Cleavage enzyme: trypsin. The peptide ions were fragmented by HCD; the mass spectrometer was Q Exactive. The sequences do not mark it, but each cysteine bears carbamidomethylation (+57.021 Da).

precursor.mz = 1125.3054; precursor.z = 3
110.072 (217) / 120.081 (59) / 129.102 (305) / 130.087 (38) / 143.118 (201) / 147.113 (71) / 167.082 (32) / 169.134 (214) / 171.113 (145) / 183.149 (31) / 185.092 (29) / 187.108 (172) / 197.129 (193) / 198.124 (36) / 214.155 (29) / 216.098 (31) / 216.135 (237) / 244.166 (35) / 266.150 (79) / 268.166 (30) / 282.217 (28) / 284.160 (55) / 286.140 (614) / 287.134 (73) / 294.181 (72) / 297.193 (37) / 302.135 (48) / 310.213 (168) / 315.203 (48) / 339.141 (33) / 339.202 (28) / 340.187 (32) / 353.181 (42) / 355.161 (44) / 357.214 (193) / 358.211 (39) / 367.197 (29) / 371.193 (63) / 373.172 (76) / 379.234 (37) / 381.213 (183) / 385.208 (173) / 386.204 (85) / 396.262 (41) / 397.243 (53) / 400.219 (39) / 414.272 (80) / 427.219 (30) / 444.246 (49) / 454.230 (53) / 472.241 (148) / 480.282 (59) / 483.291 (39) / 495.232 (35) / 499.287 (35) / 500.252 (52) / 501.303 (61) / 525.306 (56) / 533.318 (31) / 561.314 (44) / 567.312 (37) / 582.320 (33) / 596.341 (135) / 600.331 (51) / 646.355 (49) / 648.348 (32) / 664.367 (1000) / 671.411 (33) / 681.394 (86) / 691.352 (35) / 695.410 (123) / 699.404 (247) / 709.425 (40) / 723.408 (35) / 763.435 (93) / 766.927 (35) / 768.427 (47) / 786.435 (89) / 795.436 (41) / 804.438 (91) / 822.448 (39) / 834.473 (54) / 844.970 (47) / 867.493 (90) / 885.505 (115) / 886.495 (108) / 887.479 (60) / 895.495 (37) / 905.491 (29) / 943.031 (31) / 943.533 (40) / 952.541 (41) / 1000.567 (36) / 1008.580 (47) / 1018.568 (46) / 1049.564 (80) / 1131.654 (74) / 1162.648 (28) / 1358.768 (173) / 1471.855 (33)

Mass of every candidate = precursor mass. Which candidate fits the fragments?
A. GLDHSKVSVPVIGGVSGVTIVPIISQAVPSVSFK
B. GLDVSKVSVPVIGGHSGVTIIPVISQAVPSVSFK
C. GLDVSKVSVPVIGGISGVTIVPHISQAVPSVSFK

B, which is GLDVSKVSVPVIGGHSGVTIIPVISQAVPSVSFK.

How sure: 99%
Marked peaks: imm(H) at 110.072 | imm(F) at 120.081 | y1-H2O at 129.102 | y1-NH3 at 130.087 | a2 at 143.118 | y1 at 147.113 | int(PS-H2O) at 167.082 | int(VP-CO) at 169.134 | b2 at 171.113 | int(PS) at 185.092 | int(VS) at 187.108 | int(VP) at 197.129 | int(SK-H2O) at 198.124 | int(SQ) at 216.098 | int(SK) at 216.135 | int(AVP) at 268.166 | y5++ at 284.160 | b3 at 286.140 | int(SQA) at 287.134 | y2 at 294.181 | int(VSK-H2O) at 297.193 | int(DVS) at 302.135 | int(PVI) at 310.213 | int(VSK) at 315.203 | int(GGHS) at 339.141 | a4 at 357.214 | b4-H2O at 367.197 | int(PSVS) at 371.193 | y3 at 381.213 | b4 at 385.208 | int(SQAV) at 386.204 | int(PVIS) at 397.243 | int(ISQA) at 400.219 | int(VSKV) at 414.272 | a5 at 444.246 | b5-H2O at 454.230 | b5 at 472.241 | y4 at 480.282 | int(PVISQ) at 525.306 | int(PVIGGH) at 561.314 | y5 at 567.312 | b6-H2O at 582.320 | int(PVISQA) at 596.341 | b6 at 600.331 | y6-H2O at 646.355 | y6 at 664.367 | a7 at 671.411 | b7-H2O at 681.394 | b7 at 699.404 | b15++ at 723.408 | y7 at 763.435 | b16++ at 766.927 | b8-H2O at 768.427 | b8 at 786.435 | b17++ at 795.436 | y8 at 834.473 | b18++ at 844.970 | b9-H2O at 867.493 | b9 at 885.505 | b19-H2O++ at 886.495 | b19++ at 895.495 | b20-H2O++ at 943.031 | b20-H2O++ M+1 at 943.533 | b21++ at 1008.580 | y10 at 1049.564 | y11 at 1162.648 | y13 at 1358.768 | y14 at 1471.855